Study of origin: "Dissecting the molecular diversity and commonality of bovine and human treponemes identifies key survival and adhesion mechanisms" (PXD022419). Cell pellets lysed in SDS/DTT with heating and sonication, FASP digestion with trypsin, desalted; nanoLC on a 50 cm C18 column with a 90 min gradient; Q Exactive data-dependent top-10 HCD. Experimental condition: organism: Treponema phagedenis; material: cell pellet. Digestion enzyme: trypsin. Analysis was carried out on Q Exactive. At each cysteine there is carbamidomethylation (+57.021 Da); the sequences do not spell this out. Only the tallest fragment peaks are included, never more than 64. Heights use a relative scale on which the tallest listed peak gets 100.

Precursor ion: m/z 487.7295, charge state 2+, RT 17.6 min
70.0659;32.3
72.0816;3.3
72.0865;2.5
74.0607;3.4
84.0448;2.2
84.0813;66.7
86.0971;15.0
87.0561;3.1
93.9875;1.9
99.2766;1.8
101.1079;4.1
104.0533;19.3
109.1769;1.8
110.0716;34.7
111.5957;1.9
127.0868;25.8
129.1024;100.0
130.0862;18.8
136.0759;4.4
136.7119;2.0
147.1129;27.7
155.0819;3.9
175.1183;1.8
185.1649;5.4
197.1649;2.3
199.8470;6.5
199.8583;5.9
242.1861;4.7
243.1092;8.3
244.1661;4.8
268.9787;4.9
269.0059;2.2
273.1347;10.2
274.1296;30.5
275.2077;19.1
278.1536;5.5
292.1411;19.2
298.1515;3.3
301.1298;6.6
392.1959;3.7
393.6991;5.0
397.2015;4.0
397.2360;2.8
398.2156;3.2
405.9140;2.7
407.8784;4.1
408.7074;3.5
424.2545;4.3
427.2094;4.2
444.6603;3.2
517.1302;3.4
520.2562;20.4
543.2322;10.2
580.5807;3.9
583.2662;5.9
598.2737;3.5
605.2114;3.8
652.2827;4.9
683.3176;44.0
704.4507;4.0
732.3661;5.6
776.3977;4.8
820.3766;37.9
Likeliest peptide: GPHYGANMK (very high)
Calculated mass: 973.4440 Da | Mass error: +0.5 ppm | Explained intensity: 75% | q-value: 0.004 | Termini: one end was not made by the enzyme | Stretches of unproven order: G1-P2, G5-A6
What each peak is:
ion	m/z
y1+	147.11
y2+	278.15
y3+	392.20
y5+	520.26
y6+	683.32
y7+	820.38
b2+	155.08
b3+	292.14
b6+	583.27
y1-H2O+	129.10
y1-NH3+	130.09
b3-H2O+	274.13
a2+	127.09
int GAN	243.11
int HY-CO	273.13
int HY	301.13
immonium P	70.07
immonium K-NH3	84.08
immonium N	87.06
immonium K	101.11
immonium M	104.05
immonium H	110.07
immonium Y	136.08